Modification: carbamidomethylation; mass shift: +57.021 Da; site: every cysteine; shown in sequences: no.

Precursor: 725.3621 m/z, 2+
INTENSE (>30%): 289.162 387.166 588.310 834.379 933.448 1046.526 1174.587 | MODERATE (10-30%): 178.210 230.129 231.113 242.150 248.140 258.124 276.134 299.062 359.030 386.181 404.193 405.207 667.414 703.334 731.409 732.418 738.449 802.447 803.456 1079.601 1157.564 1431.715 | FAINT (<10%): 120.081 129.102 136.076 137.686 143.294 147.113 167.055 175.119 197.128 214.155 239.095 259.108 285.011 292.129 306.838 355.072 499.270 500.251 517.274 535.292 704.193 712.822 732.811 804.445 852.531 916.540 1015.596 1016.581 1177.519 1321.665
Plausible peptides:
  QFQIVMN(+0.98)ALDNR: 70%
  QFQIVMNALDN(+0.98)R: 5%
Measured neutral mass: 1448.710 Da
Identified fragments (first sequence): 120.081 F immonium; 175.119 y1; 214.155 int(QI-CO); 242.150 int(QI); 248.140 a2; 258.124 b2-H2O; 259.108 b2-NH3; 276.134 b2; 289.162 y2; 386.181 b3-H2O; 387.166 b3-NH3; 404.193 b3; 499.270 b4-H2O; 500.251 b4-NH3; 517.274 b4; 588.310 y5; 703.334 y6; 834.379 y7; 933.448 b8; 1046.526 b9; 1157.564 y10-NH3; 1174.587 y10; 1321.665 y11

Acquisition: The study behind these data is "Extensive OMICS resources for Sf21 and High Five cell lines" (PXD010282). Organisms in this study: Spodoptera frugiperda and Trichoplusia ni. The sample: strain: High Five; material: cells; extract: tryptic peptides, high pH reversed-phase prefractionated; method: MaxQuant Andromeda peak list, HCD FTMS. Protein digestion was performed with trypsin. The peak lists were processed by MaxQuant, which moves fragments of known charge to their 1+ m/z.